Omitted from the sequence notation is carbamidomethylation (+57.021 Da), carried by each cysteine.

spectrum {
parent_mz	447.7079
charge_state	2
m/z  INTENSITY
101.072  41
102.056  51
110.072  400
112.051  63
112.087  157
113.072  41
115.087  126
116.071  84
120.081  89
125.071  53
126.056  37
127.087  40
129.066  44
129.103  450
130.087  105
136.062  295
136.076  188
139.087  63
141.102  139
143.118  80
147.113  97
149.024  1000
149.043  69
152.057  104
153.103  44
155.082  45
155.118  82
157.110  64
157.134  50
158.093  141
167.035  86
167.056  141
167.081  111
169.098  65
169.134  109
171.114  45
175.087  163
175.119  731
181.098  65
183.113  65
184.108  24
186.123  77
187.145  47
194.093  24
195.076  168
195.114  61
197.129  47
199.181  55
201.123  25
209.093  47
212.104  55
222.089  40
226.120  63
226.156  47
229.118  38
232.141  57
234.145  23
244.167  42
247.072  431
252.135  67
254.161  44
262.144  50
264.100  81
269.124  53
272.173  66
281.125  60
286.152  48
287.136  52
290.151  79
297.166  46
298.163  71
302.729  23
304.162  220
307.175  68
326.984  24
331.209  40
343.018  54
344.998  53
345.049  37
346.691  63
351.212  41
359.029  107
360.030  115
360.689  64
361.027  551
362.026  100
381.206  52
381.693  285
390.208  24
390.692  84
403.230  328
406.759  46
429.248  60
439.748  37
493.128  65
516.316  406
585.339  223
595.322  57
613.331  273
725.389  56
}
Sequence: NPS(+79.97)IVER - secure, 99%
Modified residues: phosphorylation on S3 | Elemental formula: C34H60N11O15P
Identified fragments: 175.119 y1, 516.316 y4, 403.230 y3, 585.339 y5-H3PO4, 304.162 y2, 195.076 b2-NH3, 112.087 imm R-NH3, 158.093 y1-NH3, 390.692 y6(2+), 157.110 y1-H2O, 281.125 b3-H3PO4, 212.104 b2, 287.136 y2-NH3, 102.056 imm E, 286.152 y2-H2O, 194.093 b2-H2O, 184.108 a2

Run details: Material from Neurospora crassa was analysed. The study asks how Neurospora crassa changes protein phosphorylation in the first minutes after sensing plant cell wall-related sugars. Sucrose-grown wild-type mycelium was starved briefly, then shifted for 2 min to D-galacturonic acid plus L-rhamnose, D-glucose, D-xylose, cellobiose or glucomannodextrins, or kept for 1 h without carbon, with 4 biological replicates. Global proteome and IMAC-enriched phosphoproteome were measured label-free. Acquired on Q Exactive.